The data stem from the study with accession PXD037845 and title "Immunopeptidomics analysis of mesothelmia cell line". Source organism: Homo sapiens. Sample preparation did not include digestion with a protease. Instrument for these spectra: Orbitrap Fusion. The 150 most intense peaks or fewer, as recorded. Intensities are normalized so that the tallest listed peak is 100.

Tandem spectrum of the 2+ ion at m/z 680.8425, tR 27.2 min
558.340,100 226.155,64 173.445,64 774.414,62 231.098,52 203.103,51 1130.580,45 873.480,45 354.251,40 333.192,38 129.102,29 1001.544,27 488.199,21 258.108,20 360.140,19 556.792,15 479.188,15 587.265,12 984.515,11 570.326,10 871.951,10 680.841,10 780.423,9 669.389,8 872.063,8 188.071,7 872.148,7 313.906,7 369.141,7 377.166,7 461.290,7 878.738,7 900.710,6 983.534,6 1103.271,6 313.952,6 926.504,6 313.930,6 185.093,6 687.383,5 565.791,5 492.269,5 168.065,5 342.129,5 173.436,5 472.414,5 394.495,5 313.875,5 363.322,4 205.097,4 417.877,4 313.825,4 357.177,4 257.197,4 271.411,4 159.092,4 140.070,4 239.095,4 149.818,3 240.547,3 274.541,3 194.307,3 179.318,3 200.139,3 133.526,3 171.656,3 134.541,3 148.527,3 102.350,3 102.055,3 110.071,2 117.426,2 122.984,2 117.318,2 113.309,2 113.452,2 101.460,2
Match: TEEQVSEPKKW
Probability: 0.99
Modified residues: none | Chemical formula: C60H93N15O21 | Error: +2.5 ppm | Share of listed intensity explained: 68% | Bond coverage: 9 of 10 | Protein match: PHD finger protein 14 (PHF14, O94880) | Protein's organism: Homo sapiens | Stretches of unproven order: T1-E2
Peak annotations:
- 205.10: y1+
- 333.19: y2+
- 461.29: y3+
- 558.34: y4+
- 687.38: y5+
- 774.41: y6+
- 873.48: y7+
- 1001.54: y8+
- 1130.58: y9+
- 565.79: y9++
- 231.10: b2+
- 360.14: b3+
- 488.20: b4+
- 587.27: b5+
- 983.53: y8-H2O+
- 984.52: y8-NH3+
- 492.27: y8-H2O++
- 556.79: y9-H2O++
- 342.13: b3-H2O+
- 203.10: a2+
- 680.84: parent++
- 226.16: int. PK
- 257.20: int. KK
- 258.11: int. EQ
- 354.25: int. PKK
- 357.18: int. EQV
- 102.06: E immonium
- 159.09: W immonium